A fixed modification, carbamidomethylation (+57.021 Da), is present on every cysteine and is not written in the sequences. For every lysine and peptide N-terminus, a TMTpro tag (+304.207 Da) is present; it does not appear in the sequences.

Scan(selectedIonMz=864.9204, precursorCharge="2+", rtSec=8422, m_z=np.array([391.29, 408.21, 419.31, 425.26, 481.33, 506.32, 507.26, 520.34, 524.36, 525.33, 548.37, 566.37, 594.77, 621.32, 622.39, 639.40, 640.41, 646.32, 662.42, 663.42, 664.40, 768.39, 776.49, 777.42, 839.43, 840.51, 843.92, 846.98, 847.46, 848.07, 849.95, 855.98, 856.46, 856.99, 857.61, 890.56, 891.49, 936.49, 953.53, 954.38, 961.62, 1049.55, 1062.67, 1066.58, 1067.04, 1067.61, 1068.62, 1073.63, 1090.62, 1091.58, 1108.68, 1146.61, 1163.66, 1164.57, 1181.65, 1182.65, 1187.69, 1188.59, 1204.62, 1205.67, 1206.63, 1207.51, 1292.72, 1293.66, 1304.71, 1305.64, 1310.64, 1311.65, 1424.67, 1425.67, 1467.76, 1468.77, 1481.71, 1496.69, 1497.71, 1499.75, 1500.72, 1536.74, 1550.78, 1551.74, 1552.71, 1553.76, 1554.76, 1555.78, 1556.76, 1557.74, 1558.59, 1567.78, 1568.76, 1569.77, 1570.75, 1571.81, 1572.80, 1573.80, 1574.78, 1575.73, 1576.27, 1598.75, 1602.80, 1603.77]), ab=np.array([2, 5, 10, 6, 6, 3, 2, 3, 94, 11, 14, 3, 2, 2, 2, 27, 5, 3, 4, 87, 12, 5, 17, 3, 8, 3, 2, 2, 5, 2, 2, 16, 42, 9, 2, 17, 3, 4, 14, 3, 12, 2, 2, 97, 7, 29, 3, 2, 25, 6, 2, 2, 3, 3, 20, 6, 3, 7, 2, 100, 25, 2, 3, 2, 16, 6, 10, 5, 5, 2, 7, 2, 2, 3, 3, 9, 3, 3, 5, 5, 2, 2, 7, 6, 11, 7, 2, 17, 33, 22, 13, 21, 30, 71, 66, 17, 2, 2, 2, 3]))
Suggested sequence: NEDLNAEDVYSR [near certain]
Formula: C66[13C]7H114N18[15N]2O28
Error: -1.4 ppm
Bonds covered: 11 of 11
Protein: Lanosterol 14-alpha demethylase (CYP51A1, Q16850)
Residues: 128-139
Order not shown by the fragments: none
Ion assignments:
y3-NH3 408.21
b1 419.31
y3 425.26
y4-H2O 506.32
a2 520.34
y4 524.36
y4 13C 525.33
b2 548.37
y5-NH3 622.39
y5 639.40
y5 13C 640.41
b3-NH3 646.32
b3 663.42
b3 13C 664.40
y6 768.39
b4 776.49
b4 13C 777.42
y7 839.43
y7 13C 840.51
parent-H2O²⁺ 855.98
b5 890.56
b5 13C 891.49
y8-NH3 936.49
y8 953.53
y8 13C 954.38
b6 961.62
y9-NH3 1049.55
a7 1062.67
y9 1066.58
b7-NH3 1073.63
b7 1090.62
b7 13C 1091.58
y10-H2O 1163.66
y10 1181.65
y10 13C 1182.65
b8-H2O 1187.69
b8-NH3 1188.59
b8 1205.67
b8 13C 1206.63
y11-H2O 1292.72
b9 1304.71
b9 13C 1305.64
y11 1310.64
y11 13C 1311.65
b10 1467.76
b10 13C 1468.77
b11-H2O 1536.74
b11 1554.76
b11 13C 1555.78

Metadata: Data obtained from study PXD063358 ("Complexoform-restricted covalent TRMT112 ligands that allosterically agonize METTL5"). Taxon: Homo sapiens. Sample details: strain: Ramos; material: cells; extract: streptavidin enrichment of probe-labelled proteins (protein-directed ABPP); method: TMT multiplex, MS3, Orbitrap; multiplexed conditions: DMSO or competitors FWG-1A, FWG-1B, FWG-2A, FWG-2B (50 µM, 3 h) followed by alkyne probes FWG-3A, FWG-3B, FWG-4A, FWG-4B (10 µM, 1 h); fraction: 02. Protein cleavage by trypsin. Fragmentation was carried out by CID. Expect fragment mass errors of up to 0.5 m/z.